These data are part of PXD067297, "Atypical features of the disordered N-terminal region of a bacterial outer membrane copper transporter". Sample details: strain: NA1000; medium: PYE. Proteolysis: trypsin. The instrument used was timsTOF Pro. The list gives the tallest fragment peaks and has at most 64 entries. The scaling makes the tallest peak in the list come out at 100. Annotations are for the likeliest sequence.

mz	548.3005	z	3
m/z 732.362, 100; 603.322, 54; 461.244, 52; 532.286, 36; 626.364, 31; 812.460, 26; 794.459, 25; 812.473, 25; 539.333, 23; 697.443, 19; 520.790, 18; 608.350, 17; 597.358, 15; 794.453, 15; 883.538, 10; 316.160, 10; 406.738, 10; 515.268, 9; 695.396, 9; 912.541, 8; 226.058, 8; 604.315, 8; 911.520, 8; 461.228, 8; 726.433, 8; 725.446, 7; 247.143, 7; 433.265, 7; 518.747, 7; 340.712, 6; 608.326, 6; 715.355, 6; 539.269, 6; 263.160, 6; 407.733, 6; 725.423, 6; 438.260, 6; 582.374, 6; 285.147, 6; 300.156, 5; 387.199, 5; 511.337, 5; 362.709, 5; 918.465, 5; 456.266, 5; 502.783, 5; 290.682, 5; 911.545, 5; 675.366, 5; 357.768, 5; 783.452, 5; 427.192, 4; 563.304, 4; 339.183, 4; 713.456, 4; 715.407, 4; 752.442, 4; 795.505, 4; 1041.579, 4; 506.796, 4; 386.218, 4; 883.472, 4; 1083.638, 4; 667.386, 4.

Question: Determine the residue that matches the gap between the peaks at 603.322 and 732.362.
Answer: It works out to 129.040, which fits glutamate (E) (residue mass 129.043).

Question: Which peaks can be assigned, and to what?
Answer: 300.16: internal VEA, 316.16: y3-17, 386.22: y4-18, 387.20: y4-17, 406.74: b8^2, 456.27: b9^2, 461.24: y5, 511.34: a5, 520.79: b10^2, 532.29: y6, 539.33: b5, 603.32: y7, 608.35: b6-18, 626.36: b6, 675.37: b15-18^2, 725.42: b7, 732.36: y8, 794.45: b8-18, 812.46: b8, 883.54: a9, 911.52: b9, 918.47: y10

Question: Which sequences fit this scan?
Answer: ARPTLSVSVEAAGAGTR [0.99]

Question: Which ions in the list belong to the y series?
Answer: y5, y6, y7, y8 and y10.